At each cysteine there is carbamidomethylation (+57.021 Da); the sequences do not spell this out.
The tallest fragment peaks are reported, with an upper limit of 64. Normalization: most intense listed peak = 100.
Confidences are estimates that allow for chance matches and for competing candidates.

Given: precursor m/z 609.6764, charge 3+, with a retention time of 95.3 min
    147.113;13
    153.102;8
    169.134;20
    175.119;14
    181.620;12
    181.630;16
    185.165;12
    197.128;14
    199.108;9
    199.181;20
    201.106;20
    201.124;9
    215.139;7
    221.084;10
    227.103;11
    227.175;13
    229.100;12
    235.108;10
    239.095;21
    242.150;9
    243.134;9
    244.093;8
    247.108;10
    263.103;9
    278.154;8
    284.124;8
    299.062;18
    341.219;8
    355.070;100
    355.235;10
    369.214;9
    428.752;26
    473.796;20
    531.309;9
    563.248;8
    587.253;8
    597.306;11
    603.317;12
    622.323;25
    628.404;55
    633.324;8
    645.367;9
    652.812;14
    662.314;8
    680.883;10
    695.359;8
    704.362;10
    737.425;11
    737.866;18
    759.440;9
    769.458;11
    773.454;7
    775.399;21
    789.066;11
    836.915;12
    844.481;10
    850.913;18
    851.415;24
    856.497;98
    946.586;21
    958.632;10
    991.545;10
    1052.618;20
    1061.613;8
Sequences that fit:
* VLDSFAAAPVPMPTAVLK (confidence 0.90)
PTMs: none; Formula: C85H139N19O23S; Theoretical neutral mass: 1826.0012 Da; Mass error: +3.4 ppm; Precursor neutral mass: 1826.007 Da
Identified fragments:
mz,ion
147.11,y1+
185.17,a2+
369.21,int(PTAV)
428.75,y8++
597.31,int(PMPTAV)
628.40,y6+
633.32,b6+
704.36,b7+
759.44,y7+
775.40,b8+
856.50,y8+
1052.62,y10+

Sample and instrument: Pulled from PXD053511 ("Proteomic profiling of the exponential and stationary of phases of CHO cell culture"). Material from Cricetulus griseus was analysed. The digesting enzyme was trypsin. Mass spectrometer Orbitrap Eclipse, fragmentation HCD.